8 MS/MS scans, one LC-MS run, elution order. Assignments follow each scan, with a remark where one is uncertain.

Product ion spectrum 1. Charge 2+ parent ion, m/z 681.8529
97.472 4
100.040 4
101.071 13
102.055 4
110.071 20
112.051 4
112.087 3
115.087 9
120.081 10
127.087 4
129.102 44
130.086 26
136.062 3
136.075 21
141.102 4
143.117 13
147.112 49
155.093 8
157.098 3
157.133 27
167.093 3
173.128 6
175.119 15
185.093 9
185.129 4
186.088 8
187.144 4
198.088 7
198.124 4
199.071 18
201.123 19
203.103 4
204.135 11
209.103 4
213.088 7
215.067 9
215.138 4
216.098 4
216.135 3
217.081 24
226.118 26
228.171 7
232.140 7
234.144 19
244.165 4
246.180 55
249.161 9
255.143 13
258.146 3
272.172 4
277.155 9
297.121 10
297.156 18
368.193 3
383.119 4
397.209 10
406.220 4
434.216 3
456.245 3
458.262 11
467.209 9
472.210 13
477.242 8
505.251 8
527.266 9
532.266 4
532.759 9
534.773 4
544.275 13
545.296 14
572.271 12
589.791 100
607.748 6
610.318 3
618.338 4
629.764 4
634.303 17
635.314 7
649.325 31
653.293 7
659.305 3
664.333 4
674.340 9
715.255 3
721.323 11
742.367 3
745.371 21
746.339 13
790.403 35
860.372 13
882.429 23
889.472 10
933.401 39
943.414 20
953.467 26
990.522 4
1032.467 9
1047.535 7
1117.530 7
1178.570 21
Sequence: ALPQAHAESPDVK
Estimated confidence: secure
Peak identities: 101.071 -> imm. Q | 102.055 -> imm. E | 110.071 -> imm. H | 129.102 -> y1-H2O | 130.086 -> y1-NH3 | 147.112 -> y1 | 157.133 -> a2 | 185.129 -> b2 | 228.171 -> y2-H2O | 246.180 -> y2 | 297.156 -> int PQA | 434.216 -> int PQAH | 458.262 -> y4 | 477.242 -> y9^2+ | 505.251 -> int PQAHA | 532.266 -> y10-H2O^2+ | 532.759 -> y10-NH3^2+ | 545.296 -> y5 | 589.791 -> y11^2+ | 618.338 -> b6 | 674.340 -> y6 | 745.371 -> y7 | 882.429 -> y8 | 953.467 -> y9 | 1117.530 -> b11 | 1178.570 -> y11

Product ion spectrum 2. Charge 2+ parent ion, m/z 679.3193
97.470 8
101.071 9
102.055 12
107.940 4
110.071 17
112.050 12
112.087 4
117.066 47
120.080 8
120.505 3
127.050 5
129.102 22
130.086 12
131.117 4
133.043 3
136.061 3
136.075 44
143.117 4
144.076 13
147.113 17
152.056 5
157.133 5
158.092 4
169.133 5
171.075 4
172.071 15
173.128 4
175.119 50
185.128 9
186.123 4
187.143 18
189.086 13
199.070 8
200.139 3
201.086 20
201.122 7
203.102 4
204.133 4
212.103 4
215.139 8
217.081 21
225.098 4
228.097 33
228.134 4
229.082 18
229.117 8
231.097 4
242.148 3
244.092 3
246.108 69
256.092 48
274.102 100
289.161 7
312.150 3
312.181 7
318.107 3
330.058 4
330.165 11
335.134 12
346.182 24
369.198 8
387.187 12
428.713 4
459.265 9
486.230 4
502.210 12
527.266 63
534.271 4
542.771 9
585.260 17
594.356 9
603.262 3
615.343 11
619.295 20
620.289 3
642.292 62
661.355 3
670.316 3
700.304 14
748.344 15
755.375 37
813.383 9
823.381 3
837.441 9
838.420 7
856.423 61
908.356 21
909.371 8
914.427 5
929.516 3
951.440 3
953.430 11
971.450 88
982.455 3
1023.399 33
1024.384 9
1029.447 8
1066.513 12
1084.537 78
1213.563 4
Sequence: (cam)-SELDTIDSQHR
Estimated confidence: probable
Peak identities: 101.071 -> imm. Q | 102.055 -> imm. E | 110.071 -> imm. H | 112.087 -> imm. R-NH3 | 117.066 -> a1 | 158.092 -> y1-NH3 | 175.119 -> y1 | 187.143 -> int TI-CO | 189.086 -> int DT-CO | 199.070 -> int DT-H2O | 201.122 -> int LD-CO | 215.139 -> int TI | 217.081 -> int DT | 229.117 -> int LD | 246.108 -> a2 | 256.092 -> b2-H2O | 274.102 -> b2 | 312.181 -> y2 | 330.165 -> int LDT | 387.187 -> b3 | 428.713 -> y7^2+ | 486.230 -> y8^2+ | 502.210 -> b4 | 527.266 -> y4 | 542.771 -> y9^2+ | 603.262 -> b5 | 642.292 -> y5 | 670.316 -> precursor-H2O^2+ | 755.375 -> y6 | 838.420 -> y7-H2O | 856.423 -> y7 | 953.430 -> y8-H2O | 971.450 -> y8 | 1029.447 -> b9-NH3 | 1066.513 -> y9-H2O | 1084.537 -> y9 | 1213.563 -> y10

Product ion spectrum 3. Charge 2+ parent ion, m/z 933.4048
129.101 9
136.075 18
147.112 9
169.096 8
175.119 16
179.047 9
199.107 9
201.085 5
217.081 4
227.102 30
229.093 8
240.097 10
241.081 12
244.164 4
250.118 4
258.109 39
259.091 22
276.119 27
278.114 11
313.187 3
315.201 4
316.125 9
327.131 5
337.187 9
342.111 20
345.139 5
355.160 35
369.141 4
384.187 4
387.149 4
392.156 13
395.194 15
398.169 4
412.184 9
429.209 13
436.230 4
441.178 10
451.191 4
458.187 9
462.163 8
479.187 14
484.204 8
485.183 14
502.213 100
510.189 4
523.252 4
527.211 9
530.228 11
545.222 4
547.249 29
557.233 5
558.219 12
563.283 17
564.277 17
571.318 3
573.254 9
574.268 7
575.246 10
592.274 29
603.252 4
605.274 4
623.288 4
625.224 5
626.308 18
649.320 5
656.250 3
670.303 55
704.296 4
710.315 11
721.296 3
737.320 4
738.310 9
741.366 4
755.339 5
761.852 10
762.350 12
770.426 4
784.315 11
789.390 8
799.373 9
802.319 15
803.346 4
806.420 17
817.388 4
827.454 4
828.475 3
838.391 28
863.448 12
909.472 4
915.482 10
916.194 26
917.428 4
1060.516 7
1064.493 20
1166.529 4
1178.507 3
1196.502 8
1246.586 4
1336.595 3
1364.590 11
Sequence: SEGAAEEQPEPAPAPEQE
Estimated confidence: secure
Peak identities: 217.081 -> b2 | 258.109 -> y2-H2O | 259.091 -> y2-NH3 | 276.119 -> y2 | 327.131 -> b4-H2O | 337.187 -> int PAPA | 345.139 -> b4 | 355.160 -> int EQP | 387.149 -> y3-H2O | 395.194 -> int PEPA | 398.169 -> b5-H2O | 458.187 -> int AEEQ | 484.204 -> y4-H2O | 485.183 -> y4-NH3 | 502.213 -> y4 | 523.252 -> int PAPEQ | 527.211 -> b6-H2O | 545.222 -> b6 | 563.283 -> int PEPAPA | 573.254 -> y5 | 656.250 -> b7-H2O | 670.303 -> y6 | 784.315 -> b8-H2O | 802.319 -> b8 | 838.391 -> y8 | 1064.493 -> y10 | 1196.502 -> b12 | 1336.595 -> a14 | 1364.590 -> b14

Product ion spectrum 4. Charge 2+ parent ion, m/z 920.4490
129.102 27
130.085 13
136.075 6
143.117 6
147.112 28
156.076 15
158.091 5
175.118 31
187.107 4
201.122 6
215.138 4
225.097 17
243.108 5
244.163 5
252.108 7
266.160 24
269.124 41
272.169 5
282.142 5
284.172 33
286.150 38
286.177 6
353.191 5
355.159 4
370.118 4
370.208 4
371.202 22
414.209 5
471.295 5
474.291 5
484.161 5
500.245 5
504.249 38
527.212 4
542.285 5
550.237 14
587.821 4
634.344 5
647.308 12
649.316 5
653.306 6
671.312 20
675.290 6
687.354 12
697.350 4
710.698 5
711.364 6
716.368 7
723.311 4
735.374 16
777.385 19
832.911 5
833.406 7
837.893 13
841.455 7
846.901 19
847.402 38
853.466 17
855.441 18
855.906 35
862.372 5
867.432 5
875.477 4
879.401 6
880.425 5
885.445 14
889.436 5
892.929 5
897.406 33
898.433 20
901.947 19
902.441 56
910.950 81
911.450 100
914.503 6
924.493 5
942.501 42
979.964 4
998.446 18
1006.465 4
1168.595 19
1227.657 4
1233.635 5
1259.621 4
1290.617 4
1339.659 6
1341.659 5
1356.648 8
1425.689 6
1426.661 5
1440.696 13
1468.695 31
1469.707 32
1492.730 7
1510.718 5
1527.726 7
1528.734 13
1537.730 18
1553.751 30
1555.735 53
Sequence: ERPPTFLTPEGNESHK with an M+1 precursor
Estimated confidence: probable
Peak identities: 129.102 -> y1-H2O | 130.085 -> y1-NH3 | 147.112 -> y1 | 215.138 -> int LT | 225.097 -> int SH | 266.160 -> y2-H2O | 269.124 -> b2-NH3 | 284.172 -> y2 | 286.150 -> b2 | 353.191 -> y3-H2O | 371.202 -> y3 | 500.245 -> y4 | 653.306 -> y6-H2O | 671.312 -> y6 | 777.385 -> y14^2+ | 837.893 -> b15-H2O^2+ | 841.455 -> b7 | 846.901 -> b15^2+ | 847.402 -> b15^2+ isotope | 855.441 -> y15^2+ | 879.401 -> y8-H2O | 897.406 -> y8 | 910.950 -> precursor-H2O^2+ | 911.450 -> precursor-NH3^2+ | 914.503 -> a8 | 924.493 -> b8-H2O | 942.501 -> b8 | 998.446 -> y9 | 1168.595 -> b10 | 1339.659 -> b12 | 1468.695 -> b13 | 1469.707 -> b13 isotope | 1537.730 -> b14-H2O | 1553.751 -> y14 | 1555.735 -> b14

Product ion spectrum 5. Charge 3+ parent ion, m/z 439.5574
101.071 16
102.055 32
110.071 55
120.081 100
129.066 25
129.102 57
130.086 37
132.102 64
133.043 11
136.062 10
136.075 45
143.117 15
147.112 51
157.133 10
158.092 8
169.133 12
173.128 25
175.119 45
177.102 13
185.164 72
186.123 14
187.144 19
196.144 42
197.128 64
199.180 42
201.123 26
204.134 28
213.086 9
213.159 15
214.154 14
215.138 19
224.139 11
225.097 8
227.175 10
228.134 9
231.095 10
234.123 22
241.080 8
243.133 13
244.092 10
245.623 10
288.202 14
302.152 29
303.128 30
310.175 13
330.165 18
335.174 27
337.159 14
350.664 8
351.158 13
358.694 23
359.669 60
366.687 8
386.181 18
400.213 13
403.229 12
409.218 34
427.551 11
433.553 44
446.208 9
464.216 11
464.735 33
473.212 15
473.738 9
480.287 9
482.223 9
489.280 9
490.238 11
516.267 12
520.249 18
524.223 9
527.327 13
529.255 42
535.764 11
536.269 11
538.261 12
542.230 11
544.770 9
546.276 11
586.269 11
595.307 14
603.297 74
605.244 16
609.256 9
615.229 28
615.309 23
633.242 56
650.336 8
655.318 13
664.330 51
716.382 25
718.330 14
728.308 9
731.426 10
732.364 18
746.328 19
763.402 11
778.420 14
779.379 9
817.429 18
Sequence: QIEETLSH(cam)FR
Estimated confidence: favoured
Peak identities: 101.071 -> a1 | 102.055 -> imm. E | 110.071 -> imm. H | 120.081 -> imm. F | 158.092 -> y1-NH3 | 175.119 -> y1 | 214.154 -> a2 | 224.139 -> b2-H2O | 302.152 -> y4^2+ | 358.694 -> y5^2+ | 400.213 -> y6-H2O^2+ | 409.218 -> y6^2+ | 433.553 -> precursor-H2O^3+ | 464.735 -> y7-H2O^2+ | 473.738 -> y7^2+ | 482.223 -> b4-H2O | 516.267 -> y3 | 529.255 -> y8-H2O^2+ | 538.261 -> y8^2+ | 586.269 -> y4-NH3 | 603.297 -> y4 | 716.382 -> y5 | 817.429 -> y6

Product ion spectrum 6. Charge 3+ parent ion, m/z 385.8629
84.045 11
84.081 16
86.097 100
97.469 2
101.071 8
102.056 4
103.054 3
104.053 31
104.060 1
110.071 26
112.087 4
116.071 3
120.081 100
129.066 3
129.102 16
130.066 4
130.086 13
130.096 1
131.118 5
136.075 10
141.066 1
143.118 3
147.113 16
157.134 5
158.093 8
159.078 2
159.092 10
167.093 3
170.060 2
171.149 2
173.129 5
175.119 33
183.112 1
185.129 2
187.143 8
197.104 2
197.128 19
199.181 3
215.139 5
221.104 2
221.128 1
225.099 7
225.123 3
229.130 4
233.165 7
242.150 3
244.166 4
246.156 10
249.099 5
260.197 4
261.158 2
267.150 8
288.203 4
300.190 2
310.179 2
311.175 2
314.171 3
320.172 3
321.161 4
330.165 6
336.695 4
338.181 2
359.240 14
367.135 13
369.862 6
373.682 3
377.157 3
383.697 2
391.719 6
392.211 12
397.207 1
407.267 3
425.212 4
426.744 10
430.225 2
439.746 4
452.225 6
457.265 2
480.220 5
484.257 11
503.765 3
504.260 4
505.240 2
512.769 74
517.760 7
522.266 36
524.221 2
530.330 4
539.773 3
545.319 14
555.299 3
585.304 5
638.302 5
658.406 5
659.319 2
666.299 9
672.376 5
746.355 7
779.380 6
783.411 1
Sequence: MGDH(cam)LWIAR
Estimated confidence: favoured
Peak identities: 86.097 -> imm. L/I | 104.053 -> imm. M | 110.071 -> imm. H | 112.087 -> imm. R-NH3 | 157.134 -> int IA-CO | 158.093 -> y1-NH3 | 159.092 -> imm. W | 175.119 -> y1 | 185.129 -> int IA | 229.130 -> y2-NH3 | 246.156 -> y2 | 359.240 -> y3 | 367.135 -> int GDH(cam) | 426.744 -> y6^2+ | 480.220 -> int GDH(cam)L | 484.257 -> y7^2+ | 503.765 -> y8-H2O^2+ | 504.260 -> y8-NH3^2+ | 512.769 -> y8^2+ | 545.319 -> y4 | 658.406 -> y5

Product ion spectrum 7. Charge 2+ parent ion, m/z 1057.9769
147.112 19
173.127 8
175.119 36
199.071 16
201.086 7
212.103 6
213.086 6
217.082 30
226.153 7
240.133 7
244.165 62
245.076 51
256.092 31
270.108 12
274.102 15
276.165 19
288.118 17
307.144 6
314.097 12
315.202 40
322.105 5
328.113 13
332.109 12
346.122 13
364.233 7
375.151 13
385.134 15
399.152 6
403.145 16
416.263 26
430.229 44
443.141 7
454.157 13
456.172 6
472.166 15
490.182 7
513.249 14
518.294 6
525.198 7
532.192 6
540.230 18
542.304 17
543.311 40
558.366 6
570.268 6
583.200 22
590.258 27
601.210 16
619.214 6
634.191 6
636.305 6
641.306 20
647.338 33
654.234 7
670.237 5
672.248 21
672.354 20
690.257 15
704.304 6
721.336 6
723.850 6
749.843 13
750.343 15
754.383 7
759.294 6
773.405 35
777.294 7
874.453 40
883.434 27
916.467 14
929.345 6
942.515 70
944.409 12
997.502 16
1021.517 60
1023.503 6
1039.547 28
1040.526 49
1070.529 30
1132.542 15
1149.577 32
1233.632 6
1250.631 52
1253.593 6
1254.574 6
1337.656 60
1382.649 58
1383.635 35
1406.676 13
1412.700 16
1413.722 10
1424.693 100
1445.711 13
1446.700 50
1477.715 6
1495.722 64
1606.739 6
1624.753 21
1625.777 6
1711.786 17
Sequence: GTN(deam)ESEASSTQFTTEIDAPK with an M+1 precursor
Estimated confidence: probable
Peak identities: 147.112 -> y1 | 199.071 -> int TN(deam)-H2O | 201.086 -> int EA | 217.082 -> int TN(deam) | 226.153 -> y2-H2O | 244.165 -> y2 | 245.076 -> int N(deam)E | 256.092 -> b3-H2O | 270.108 -> int SEA-H2O | 274.102 -> b3 | 288.118 -> int SEA | 314.097 -> int N(deam)ES-H2O | 315.202 -> y3 | 328.113 -> int TN(deam)E-H2O | 332.109 -> int N(deam)ES | 346.122 -> int TN(deam)E | 375.151 -> a4 | 385.134 -> b4-H2O | 403.145 -> b4 | 430.229 -> y4 | 472.166 -> b5-H2O | 490.182 -> b5 | 543.311 -> y5 | 601.210 -> b6-H2O | 619.214 -> b6 | 672.248 -> b7-H2O | 672.354 -> y6 | 690.257 -> b7 | 773.405 -> y7 | 777.294 -> b8 | 874.453 -> y8 | 1021.517 -> y9 | 1132.542 -> y10-NH3 | 1149.577 -> y10 | 1250.631 -> y11 | 1337.656 -> y12 | 1406.676 -> y13-H2O | 1424.693 -> y13 | 1477.715 -> y14-H2O | 1495.722 -> y14 | 1606.739 -> y15-H2O | 1624.753 -> y15 | 1711.786 -> y16

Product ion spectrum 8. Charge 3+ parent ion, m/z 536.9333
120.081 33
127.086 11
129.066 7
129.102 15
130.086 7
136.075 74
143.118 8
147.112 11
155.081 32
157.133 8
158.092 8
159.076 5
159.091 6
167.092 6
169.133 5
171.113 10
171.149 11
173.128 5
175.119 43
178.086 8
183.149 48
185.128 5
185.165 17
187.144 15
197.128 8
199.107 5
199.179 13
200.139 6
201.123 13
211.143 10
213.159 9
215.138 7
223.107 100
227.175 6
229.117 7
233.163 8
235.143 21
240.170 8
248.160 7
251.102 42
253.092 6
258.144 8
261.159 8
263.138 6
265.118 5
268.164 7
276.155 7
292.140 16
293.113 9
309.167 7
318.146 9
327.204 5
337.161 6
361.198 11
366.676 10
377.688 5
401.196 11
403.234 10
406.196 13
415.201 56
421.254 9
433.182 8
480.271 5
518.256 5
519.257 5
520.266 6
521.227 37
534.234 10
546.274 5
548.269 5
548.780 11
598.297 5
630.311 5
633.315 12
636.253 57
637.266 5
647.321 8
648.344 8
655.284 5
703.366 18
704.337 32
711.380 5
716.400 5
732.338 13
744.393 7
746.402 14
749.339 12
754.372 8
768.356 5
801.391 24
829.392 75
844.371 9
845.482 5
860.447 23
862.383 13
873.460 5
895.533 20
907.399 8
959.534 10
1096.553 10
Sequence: SYVYGPIPH(cam)TFDR
Estimated confidence: favoured
Runners-up: SYVYGPIPHTFD(cam)R - outside chance
Peak identities, assuming the first: 120.081 -> imm. F | 136.075 -> imm. Y | 158.092 -> y1-NH3 | 175.119 -> y1 | 223.107 -> a2 | 251.102 -> b2 | 268.164 -> int GPI | 318.146 -> int YGP | 366.676 -> y5^2+ | 406.196 -> y6-H2O^2+ | 415.201 -> y6^2+ | 520.266 -> y8^2+ | 548.780 -> y9^2+ | 630.311 -> y10^2+ | 655.284 -> int PH(cam)TFD | 732.338 -> y5 | 829.392 -> y6 | 1096.553 -> y9

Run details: Organism of origin: Mus musculus. Sample conditions: genotype: wild type. Protease for the digest: trypsin. The instrument was Q Exactive Plus, and the fragmentation method was HCD.